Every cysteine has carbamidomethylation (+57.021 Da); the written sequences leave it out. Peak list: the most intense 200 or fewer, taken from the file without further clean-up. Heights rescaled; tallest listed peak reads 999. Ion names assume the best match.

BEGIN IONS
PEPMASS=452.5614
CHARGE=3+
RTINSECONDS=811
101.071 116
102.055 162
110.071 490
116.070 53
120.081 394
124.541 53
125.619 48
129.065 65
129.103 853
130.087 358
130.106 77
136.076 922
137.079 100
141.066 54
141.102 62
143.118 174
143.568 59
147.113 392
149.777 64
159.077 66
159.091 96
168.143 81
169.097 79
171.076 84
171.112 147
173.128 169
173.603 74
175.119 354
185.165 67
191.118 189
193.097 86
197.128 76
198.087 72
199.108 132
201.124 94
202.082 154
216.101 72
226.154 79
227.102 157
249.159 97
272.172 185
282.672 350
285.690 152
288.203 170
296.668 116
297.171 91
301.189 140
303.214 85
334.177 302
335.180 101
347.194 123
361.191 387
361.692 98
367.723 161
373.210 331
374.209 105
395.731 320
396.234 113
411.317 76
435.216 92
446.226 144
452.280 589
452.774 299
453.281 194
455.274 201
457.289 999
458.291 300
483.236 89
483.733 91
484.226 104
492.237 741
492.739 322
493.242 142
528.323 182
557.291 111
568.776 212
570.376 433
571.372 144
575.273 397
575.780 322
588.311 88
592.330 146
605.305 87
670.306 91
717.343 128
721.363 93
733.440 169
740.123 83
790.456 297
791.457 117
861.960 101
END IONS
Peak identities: y1 +K 147.11; y3 +PE 373.21; b4 455.27; b5 +H 592.33; b5^2 296.67; b6 +E 721.36; b6^2 361.19; b8^2 +FD 492.24; y1-18 129.10; y1-17 130.09; b8-18^2 483.24; b8-17^2 483.73; Q immonium 101.07; E immonium 102.06; H immonium 110.07; F immonium 120.08; y1-18 M+1 130.11; b5^2 M+1 297.17; b6^2 M+1 361.69; y3 M+1 374.21; b8^2 M+1 492.74; b8^2 M+2 493.24
Candidate: IRGQHEFDPEK
P(correct): 98%
Modified residues: none
Error: -0.4 ppm
Intensity explained: 32%
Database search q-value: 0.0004
Protein: ATP-dependent transcriptional regulator (VC_A0051, Q9KNB4)
Location: 363-373

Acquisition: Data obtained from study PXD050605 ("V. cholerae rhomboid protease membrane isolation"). This sample is of Vibrio cholerae O1 biovar El Tor str. N16961 origin. Experimental condition: strain: N16961; material: membrane fraction; fraction: gel band 10. The digestion used trypsin. These spectra were measured on Orbitrap Fusion Lumos.